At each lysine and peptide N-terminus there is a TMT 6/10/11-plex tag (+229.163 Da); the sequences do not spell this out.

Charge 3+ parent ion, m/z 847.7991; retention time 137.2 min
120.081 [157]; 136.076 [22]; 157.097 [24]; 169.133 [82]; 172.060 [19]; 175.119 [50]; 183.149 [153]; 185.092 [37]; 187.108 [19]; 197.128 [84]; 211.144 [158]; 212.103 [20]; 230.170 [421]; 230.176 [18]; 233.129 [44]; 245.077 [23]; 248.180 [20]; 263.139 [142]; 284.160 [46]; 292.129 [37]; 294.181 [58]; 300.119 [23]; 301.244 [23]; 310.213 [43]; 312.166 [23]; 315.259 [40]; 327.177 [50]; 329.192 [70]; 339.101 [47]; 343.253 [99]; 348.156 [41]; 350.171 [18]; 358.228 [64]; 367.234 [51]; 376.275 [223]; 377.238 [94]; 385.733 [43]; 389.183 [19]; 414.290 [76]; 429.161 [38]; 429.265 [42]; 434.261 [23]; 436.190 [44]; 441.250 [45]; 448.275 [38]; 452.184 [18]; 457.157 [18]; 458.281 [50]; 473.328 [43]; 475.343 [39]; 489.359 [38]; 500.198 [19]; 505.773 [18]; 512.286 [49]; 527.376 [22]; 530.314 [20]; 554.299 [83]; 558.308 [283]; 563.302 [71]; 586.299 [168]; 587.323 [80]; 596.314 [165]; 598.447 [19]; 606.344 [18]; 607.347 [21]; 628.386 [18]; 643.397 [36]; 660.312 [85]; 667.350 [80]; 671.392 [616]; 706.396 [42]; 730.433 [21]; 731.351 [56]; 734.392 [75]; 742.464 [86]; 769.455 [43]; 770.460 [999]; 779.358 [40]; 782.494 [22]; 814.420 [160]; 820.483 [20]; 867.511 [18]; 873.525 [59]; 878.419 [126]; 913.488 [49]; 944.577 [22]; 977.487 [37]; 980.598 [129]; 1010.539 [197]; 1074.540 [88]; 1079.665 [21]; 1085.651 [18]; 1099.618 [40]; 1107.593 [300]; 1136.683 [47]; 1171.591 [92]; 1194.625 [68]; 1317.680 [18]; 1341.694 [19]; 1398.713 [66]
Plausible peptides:
1. QAELVPLVGFSPPVFAPSM[Oxidation]PGR, 99%
Modifications: oxidation on M19
Elemental formula: C115[13C]4H186N27[15N]O31S
Precursor error: +3.6 ppm
Intensity explained: 72%
Protein: Hadley, isoform B (hdly, A8JR58)
Observed mass: 2540.375 Da
Interpreted peaks: b5 = 770.460; b4 = 671.392; cleaved tag = 230.170; y11-CH4SO = 1107.593; b3 = 558.308; y10-CH4SO = 1010.539; y11++ = 586.299; y6-CH4SO = 596.314; y8-CH4SO = 814.420; int(PL) = 211.144; imm(F) = 120.081; int(PL-CO) = 183.149; b7 = 980.598; y8 = 878.419; y11 = 1171.591; y10 = 1074.540; a5 = 742.464; y6 = 660.312; int(VP) = 197.128; y11-CH4SO++ = 554.299; int(VP-CO) = 169.133; y7-CH4SO = 667.350; y3 = 329.192; y12-CH4SO = 1194.625; y14-CH4SO = 1398.713; b1 = 358.228; int(PPV) = 294.181; y7 = 731.351; int(PLVG) = 367.234; y1 = 175.119; y9-CH4SO = 913.488; int(PPVFA) = 512.286; b9 = 1136.683; int(PPVF) = 441.250; int(LVP) = 310.213; b2 = 429.265; int(GFS) = 292.129; int(SP) = 185.092; y9 = 977.487; a4 = 643.397; int(VG) = 157.097; y3-NH3 = 312.166; b8 = 1079.665; a3 = 530.314; int(GFSP) = 389.183; y13-CH4SO = 1341.694; b6 = 867.511

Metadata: The sample comes from Drosophila melanogaster. Sample conditions: run type: fraction series; strain: w1118; material: thorax (skeletal muscle), male; mixed conditions: age 1 week and 8 weeks; fraction: 6. The peptides result from digestion with trypsin. Instrument = Orbitrap Fusion; fragmentation = HCD.